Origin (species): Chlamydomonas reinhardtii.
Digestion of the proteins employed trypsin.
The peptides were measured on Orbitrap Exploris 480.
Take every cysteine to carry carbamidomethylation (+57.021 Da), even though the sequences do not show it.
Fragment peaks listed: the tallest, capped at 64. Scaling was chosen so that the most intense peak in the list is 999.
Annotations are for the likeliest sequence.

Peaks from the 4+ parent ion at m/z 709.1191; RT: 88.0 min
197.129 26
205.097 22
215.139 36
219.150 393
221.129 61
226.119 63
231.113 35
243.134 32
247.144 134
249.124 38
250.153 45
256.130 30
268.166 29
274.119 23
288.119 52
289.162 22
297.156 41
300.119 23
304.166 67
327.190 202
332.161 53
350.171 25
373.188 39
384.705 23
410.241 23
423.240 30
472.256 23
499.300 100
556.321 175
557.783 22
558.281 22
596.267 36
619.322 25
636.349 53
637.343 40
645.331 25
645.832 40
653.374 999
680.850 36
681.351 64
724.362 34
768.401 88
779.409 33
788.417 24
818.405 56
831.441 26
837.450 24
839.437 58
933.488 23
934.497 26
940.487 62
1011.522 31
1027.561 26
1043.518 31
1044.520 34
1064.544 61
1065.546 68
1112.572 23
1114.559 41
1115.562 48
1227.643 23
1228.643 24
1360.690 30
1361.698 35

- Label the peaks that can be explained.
  289.162 = y2 | 499.300 = y4 | 250.153 = y4^2+ | 556.321 = y5 | 653.374 = y6 | 327.190 = y6^2+ | 768.401 = y7 | 384.705 = y7^2+ | 839.437 = y8 | 940.487 = y9 | 1011.522 = y10 | 1112.572 = y11 | 247.144 = b2 | 304.166 = b3 | 1064.544 = b10 | 645.331 = b12^2+ | 1360.690 = b13 | 680.850 = b13^2+ | 636.349 = y6-NH3 | 619.322 = b6-H2O | 779.409 = b15-NH3^2+ | 219.150 = a2 | 197.129 = int IT-H2O | 205.097 = int GF | 215.139 = int IT | 221.129 = int TF-CO | 226.119 = int PQ | 231.113 = int TF-H2O | 249.124 = int TF | 268.166 = int GPL | 288.119 = int TAD | 297.156 = int PQA | 300.119 = int PSD | 332.161 = int TFT-H2O | 350.171 = int TFT | 410.241 = int PQAI | 596.267 = int PSDPQA | 1065.546 = b10 iso1 | 1361.698 = b13 iso1

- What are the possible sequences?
  FVGFSVKPSDPQAITFTATADPGPLNR (very high)